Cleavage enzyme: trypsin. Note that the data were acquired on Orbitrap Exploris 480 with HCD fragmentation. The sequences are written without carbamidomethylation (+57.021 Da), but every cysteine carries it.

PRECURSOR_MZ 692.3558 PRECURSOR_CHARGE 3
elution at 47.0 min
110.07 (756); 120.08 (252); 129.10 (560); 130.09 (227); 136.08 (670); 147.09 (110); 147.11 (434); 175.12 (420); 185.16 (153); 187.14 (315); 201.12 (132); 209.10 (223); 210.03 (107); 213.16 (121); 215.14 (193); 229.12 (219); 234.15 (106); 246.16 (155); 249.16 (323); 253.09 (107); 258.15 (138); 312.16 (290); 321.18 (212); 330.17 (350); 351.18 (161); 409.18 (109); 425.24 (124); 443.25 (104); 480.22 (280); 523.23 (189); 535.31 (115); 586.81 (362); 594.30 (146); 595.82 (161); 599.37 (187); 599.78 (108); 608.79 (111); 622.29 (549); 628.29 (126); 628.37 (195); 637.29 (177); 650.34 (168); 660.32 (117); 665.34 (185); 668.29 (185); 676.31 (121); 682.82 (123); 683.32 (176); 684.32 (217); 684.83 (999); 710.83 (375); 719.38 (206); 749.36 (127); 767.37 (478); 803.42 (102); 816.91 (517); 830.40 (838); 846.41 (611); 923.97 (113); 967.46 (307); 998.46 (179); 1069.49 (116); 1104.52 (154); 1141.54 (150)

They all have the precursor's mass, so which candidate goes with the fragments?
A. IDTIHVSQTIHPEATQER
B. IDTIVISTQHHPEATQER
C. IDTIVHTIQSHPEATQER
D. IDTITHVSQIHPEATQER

B = IDTIVISTQHHPEATQER.

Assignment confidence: near certain
Labelled peaks:
mz,ion
175.12,y1+
830.40,y7+
967.46,y8+
1104.52,y9+
710.83,y12++
767.37,y13++
816.91,y14++
923.97,y16++
229.12,b2+
330.17,b3+
443.25,b4+
312.16,b3-H2O+
425.24,b4-H2O+
201.12,a2+
110.07,imm. H